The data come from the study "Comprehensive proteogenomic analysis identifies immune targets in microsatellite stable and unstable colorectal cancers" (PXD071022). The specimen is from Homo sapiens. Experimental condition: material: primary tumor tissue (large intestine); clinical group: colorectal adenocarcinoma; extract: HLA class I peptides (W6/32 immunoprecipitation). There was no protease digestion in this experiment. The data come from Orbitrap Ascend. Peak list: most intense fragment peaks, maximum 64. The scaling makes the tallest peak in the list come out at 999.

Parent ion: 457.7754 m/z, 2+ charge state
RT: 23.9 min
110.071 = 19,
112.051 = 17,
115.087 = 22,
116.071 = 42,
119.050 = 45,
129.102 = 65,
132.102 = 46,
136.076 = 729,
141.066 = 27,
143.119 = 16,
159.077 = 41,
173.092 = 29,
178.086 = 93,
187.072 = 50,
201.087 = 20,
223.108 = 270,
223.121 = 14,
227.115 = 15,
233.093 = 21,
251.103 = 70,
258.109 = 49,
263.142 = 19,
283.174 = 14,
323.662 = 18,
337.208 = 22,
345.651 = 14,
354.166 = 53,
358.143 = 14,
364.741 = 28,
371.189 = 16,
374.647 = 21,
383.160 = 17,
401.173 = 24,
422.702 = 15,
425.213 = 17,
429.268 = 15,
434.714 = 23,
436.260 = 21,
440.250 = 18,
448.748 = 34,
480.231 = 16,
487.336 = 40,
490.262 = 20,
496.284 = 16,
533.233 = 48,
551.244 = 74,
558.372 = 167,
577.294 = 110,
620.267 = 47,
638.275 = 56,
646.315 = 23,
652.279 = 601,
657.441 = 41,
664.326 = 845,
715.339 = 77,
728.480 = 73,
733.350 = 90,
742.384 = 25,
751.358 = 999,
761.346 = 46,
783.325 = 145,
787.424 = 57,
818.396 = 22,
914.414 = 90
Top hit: GEAVAARKL (probable)
Elemental formula: C39H71N13O12 | Taxon: Homo sapiens
Identified fragments:
110.071 = 19 <n/a>,
112.051 = 17 <n/a>,
115.087 = 22 <n/a>,
116.071 = 42 <n/a>,
119.050 = 45 <n/a>,
129.102 = 65 <n/a>,
132.102 = 46 <y_1>,
136.076 = 729 <n/a>,
141.066 = 27 <n/a>,
143.119 = 16 <n/a>,
159.077 = 41 <a_2>,
173.092 = 29 <n/a>,
178.086 = 93 <n/a>,
187.072 = 50 <b_2>,
201.087 = 20 <n/a>,
223.108 = 270 <n/a>,
223.121 = 14 <n/a>,
227.115 = 15 <n/a>,
233.093 = 21 <n/a>,
251.103 = 70 <n/a>,
258.109 = 49 <b_3>,
263.142 = 19 <n/a>,
283.174 = 14 <n/a>,
323.662 = 18 <n/a>,
337.208 = 22 <n/a>,
345.651 = 14 <n/a>,
354.166 = 53 <n/a>,
358.143 = 14 <n/a>,
364.741 = 28 <y_7 2+>,
371.189 = 16 <n/a>,
374.647 = 21 <n/a>,
383.160 = 17 <n/a>,
401.173 = 24 <n/a>,
422.702 = 15 <n/a>,
425.213 = 17 <n/a>,
429.268 = 15 <y_8 2+>,
434.714 = 23 <n/a>,
436.260 = 21 <n/a>,
440.250 = 18 <n/a>,
448.748 = 34 <n/a>,
480.231 = 16 <n/a>,
487.336 = 40 <y_4>,
490.262 = 20 <n/a>,
496.284 = 16 <n/a>,
533.233 = 48 <n/a>,
551.244 = 74 <n/a>,
558.372 = 167 <y_5>,
577.294 = 110 <n/a>,
620.267 = 47 <n/a>,
638.275 = 56 <n/a>,
646.315 = 23 <n/a>,
652.279 = 601 <n/a>,
657.441 = 41 <y_6>,
664.326 = 845 <n/a>,
715.339 = 77 <n/a>,
728.480 = 73 <y_7>,
733.350 = 90 <n/a>,
742.384 = 25 <n/a>,
751.358 = 999 <n/a>,
761.346 = 46 <n/a>,
783.325 = 145 <n/a>,
787.424 = 57 <n/a>,
818.396 = 22 <n/a>,
914.414 = 90 <n/a>